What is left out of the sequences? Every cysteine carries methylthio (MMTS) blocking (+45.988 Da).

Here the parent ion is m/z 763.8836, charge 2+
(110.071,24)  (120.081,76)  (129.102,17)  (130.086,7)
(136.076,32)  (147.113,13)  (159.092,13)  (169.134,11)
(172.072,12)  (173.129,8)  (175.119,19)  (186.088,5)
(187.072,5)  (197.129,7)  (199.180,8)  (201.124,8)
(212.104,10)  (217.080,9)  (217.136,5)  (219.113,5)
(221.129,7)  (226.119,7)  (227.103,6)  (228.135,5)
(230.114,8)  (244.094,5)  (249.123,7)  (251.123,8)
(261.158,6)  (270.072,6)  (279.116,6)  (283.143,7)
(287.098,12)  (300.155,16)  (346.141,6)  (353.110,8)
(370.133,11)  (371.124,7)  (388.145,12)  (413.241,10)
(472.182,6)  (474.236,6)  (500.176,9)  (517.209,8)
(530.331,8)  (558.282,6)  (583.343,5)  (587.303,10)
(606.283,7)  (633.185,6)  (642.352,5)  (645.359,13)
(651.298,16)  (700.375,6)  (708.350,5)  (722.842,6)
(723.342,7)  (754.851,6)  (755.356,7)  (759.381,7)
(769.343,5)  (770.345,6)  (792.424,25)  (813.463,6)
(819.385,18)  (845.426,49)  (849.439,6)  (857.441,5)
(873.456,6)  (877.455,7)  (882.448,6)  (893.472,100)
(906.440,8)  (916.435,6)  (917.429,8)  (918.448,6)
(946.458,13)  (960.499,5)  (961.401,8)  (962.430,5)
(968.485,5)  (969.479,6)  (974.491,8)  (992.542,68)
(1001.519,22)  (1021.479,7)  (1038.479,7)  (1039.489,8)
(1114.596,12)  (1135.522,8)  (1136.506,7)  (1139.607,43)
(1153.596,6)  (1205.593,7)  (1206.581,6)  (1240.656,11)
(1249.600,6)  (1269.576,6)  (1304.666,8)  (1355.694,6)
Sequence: GNDTFVTFDEILR
Certainty: 0.99
Lower-ranked matches: -
Elemental formula: C68H103N17O23
Intensity explained: 38%
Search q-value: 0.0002
Protein match: Double-strand break repair protein MRE11 (Mre11, Q9JIM0)
Location: 33-45
Neutral mass: 1525.753 Da
Peak assignments: immonium F 120.08, b(2) 172.07, y(1) 175.12, b(3)-NH3 270.07, b(3) 287.10, b(4)-H2O 370.13, b(4)-NH3 371.12, b(4) 388.15, b(5)-H2O 517.21, y(4) 530.33, y(5) 645.36, y(6) 792.42, y(7) 893.47, y(8) 992.54, y(9) 1139.61, y(10) 1240.66, y(11) 1355.69

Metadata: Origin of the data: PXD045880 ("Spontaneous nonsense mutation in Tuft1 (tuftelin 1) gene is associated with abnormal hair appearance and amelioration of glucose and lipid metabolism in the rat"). Taxonomy: Rattus norvegicus. Enzyme used for proteolysis: trypsin. The mass spectrometer used was Orbitrap Exploris 480, with HCD as the fragmentation method.